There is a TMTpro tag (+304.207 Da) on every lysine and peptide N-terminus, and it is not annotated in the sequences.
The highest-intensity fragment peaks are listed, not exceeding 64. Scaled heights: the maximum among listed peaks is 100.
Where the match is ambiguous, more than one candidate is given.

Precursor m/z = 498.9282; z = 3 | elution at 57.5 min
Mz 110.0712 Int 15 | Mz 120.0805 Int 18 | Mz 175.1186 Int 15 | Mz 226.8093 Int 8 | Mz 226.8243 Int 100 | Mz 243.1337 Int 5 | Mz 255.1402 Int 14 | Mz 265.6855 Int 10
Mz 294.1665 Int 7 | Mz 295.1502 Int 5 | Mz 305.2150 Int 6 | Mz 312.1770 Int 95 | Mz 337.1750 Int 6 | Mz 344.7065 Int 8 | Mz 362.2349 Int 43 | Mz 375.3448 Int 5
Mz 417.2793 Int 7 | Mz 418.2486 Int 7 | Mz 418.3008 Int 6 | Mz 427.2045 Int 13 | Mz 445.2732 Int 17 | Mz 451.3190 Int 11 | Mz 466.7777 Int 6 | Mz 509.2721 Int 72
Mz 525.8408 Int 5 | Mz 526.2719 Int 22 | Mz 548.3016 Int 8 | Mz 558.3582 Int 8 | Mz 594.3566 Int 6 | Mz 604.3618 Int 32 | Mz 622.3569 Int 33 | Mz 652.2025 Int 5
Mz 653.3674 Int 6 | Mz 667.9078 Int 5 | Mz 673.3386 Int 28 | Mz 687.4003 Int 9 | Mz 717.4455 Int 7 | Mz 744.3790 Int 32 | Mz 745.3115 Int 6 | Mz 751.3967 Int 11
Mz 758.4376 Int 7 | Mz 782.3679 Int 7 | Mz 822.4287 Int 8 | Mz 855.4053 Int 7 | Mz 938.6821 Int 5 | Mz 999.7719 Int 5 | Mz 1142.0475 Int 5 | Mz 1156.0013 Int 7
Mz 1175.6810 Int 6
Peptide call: GM[Oxidation]LEAFVDHR, 0.99
Molecular formula: C59[13C]7H104N16[15N]2O19S
Explained intensity: 63%
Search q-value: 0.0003
Protein: DNA gyrase subunit A (gyrA, Q6MRR7)
Residues: 350-359
Species: Bdellovibrio bacteriovorus
Precursor neutral mass: 1493.763 Da
Order not shown by the fragments: none
Explained peaks: immonium H = 110.07, immonium F = 120.08, y1+ = 175.12, LE internal = 243.13, y2-H2O+ = 294.17, y2-NH3+ = 295.15, intact tag = 305.22, y2+ = 312.18, y5++ = 337.18, b1+ = 362.23, y3+ = 427.20, b2-CH4SO+ = 445.27, b2+ = 509.27, y4+ = 526.27, b3-CH4SO+ = 558.36, a3+ = 594.36, b3+ = 622.36, y5+ = 673.34, b4-CH4SO+ = 687.40, y6+ = 744.38, b4+ = 751.40, b5-CH4SO+ = 758.44, b5+ = 822.43, y7-H2O+ = 855.41

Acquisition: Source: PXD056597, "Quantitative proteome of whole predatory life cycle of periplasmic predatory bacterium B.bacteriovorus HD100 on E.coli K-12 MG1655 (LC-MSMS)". Source organism: Bdellovibrio bacteriovorus HD100. Recorded for this sample: strain: HD100 and K-12 MG1655; material: cell pellet; genotype: wild type; medium: Ca/HEPES buffer. Proteins were cut into peptides with trypsin. MS used: Orbitrap Fusion Lumos.